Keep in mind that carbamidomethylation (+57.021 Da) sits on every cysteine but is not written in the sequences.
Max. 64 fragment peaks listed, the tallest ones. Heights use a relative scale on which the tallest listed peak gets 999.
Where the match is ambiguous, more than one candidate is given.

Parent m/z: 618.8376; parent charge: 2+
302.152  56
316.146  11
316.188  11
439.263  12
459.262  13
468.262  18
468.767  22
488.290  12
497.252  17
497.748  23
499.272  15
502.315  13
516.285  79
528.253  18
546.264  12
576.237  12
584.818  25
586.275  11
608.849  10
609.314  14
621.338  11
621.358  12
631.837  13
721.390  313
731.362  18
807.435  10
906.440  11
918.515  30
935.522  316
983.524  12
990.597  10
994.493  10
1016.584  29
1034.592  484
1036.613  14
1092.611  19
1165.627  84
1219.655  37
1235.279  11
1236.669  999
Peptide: AMVK[hydroxyisobutyryl]TMSAALK
Assignment confidence: very likely
Mass error: -0.9 ppm | Explained intensity: 85% | Source protein: Lipoamide acyltransferase component of branched-chain alpha-keto acid dehydrogenase complex, mitochondrial (Dbt, P53395) | Protein positions: 262-272 | Organism: Mus musculus
Fragment annotation: 302.152 -> b3, 316.188 -> internal K[hydroxyisobutyryl]T, 459.262 -> y8-H2O++, 468.262 -> y8++, 488.290 -> a4, 516.285 -> b4, 721.390 -> y7, 906.440 -> b8, 935.522 -> y8, 1016.584 -> y9-H2O, 1034.592 -> y9, 1165.627 -> y10, 1236.669 -> parent

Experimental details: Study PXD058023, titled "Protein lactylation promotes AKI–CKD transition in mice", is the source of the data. Sample source (organism): Mus musculus. Recorded for this sample: material: kidney. The enzyme used for digestion was trypsin. Spectra from timsTOF Pro. These are deconvoluted peaks, so an ion of higher charge, the precursor included, can appear at its 1+ m/z.